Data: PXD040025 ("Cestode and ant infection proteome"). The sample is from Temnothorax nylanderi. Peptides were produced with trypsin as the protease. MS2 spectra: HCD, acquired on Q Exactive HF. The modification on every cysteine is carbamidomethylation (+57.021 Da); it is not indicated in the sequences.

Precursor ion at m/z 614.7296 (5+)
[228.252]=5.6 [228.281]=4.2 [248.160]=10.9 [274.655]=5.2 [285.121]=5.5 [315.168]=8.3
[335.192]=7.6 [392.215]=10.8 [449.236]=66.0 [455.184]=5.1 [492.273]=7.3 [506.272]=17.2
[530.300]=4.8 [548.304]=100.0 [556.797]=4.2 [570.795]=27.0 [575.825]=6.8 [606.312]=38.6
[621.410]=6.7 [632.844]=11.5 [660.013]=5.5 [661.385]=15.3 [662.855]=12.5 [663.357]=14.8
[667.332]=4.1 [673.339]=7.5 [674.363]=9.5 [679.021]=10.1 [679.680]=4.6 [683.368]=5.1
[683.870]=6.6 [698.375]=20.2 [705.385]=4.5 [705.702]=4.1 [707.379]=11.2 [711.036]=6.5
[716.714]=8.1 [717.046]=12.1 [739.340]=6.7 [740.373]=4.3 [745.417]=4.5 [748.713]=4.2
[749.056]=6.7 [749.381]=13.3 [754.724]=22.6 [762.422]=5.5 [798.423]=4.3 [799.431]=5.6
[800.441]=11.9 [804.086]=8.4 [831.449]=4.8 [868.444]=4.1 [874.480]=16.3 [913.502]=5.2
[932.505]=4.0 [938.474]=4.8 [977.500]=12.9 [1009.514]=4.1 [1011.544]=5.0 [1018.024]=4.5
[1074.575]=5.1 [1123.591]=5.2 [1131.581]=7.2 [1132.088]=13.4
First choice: INRFTLEHEAIAKPNQDGLNFIVGGSTK - 99%
Modified residues: none
Formula: C136H217N39O42
Precursor error: +2.4 ppm
Share of listed intensity explained: 66%
Bonds covered: 17 of 27
Stretches of unproven order: I1-E7, P14-D17, T27-K28
Fragment matches:
- y2, 248.160
- y3, 335.192
- y4, 392.215
- y5, 449.236
- y6, 548.304
- y6^2, 274.655
- y7, 661.385
- b7, 874.480
- b8, 1011.544
- b8^2, 506.272
- b9^2, 570.795
- b10^2, 606.312
- b11^2, 662.855
- b12^2, 698.375
- b13^2, 762.422
- b17^3, 660.013
- b18^2, 1018.024
- b18^3, 679.021
- b19^2, 1074.575
- b19^3, 716.714
- b20^2, 1131.581
- b20^3, 754.724
- y6-H2O, 530.300
- b18-NH3^2, 1009.514
- b11^2 13C, 663.357
- b19^3 13C, 717.046
- b20^2 13C, 1132.088